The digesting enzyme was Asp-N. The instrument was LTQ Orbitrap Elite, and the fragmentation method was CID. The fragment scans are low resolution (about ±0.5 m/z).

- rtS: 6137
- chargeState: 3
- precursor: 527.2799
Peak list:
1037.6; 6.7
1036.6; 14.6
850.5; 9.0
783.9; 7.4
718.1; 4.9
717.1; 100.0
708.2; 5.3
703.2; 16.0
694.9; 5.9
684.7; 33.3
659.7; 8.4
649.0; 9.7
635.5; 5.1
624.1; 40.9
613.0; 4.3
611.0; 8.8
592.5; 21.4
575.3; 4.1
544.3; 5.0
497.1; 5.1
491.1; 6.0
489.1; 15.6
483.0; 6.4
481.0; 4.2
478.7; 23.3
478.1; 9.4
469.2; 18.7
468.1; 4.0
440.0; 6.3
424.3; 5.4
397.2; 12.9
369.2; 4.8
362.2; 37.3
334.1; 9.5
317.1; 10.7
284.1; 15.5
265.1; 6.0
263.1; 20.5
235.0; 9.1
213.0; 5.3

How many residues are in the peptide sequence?
It has 13 residues.

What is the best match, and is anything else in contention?
DPAIFRKLAAYWE - 99%

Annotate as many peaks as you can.
334.1 y2+, 497.1 y3+, 1036.6 y8+, 592.5 y9++, 649.0 y10++, 684.7 y11++, 489.1 y12+++, 213.0 b2+, 284.1 b3+, 397.2 b4+, 544.3 b5+, 362.2 b10+++, 624.1 b11++, 717.1 b12++, 369.2 a4+, 1037.6 y8+ M+1

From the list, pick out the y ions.
y2, y3, y8, y9, y10, y11 and y12.

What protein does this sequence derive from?
Probable cysteine--tRNA ligase (SPAC29E6.06c, Q09860), residues 214 to 226.